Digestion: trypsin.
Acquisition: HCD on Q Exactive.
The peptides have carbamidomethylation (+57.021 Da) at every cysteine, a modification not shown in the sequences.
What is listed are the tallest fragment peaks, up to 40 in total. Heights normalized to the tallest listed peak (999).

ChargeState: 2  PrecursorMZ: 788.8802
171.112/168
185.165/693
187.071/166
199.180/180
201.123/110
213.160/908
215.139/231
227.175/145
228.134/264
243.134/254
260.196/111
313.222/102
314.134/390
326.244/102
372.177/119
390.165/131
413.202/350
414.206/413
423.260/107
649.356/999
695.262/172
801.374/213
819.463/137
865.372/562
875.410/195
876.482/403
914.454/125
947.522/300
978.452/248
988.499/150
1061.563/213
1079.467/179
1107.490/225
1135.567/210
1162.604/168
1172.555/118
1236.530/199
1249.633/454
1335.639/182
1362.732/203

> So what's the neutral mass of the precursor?
Multiplying (m/z − 1.00728) by 2 gives a neutral mass of 1575.746 Da.

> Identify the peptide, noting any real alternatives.
GIGLEELGIEM[+15.9949]DER
Match probability: 99%

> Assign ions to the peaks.
171.112 is b2, 228.134 is b3, 695.262 is y5, 801.374 is y7-64, 865.372 is y7, 914.454 is y8-64, 978.452 is y8, 1107.490 is y9, 1236.530 is y10
Apparently also in the isolation window: IEEAFLTYEYATK, charge 2, m/z 789.39; its peaks: 243.134 is b2, 372.177 is b3, 875.410 is y7, 988.499 is y8, 1135.567 is y9, 1335.639 is y11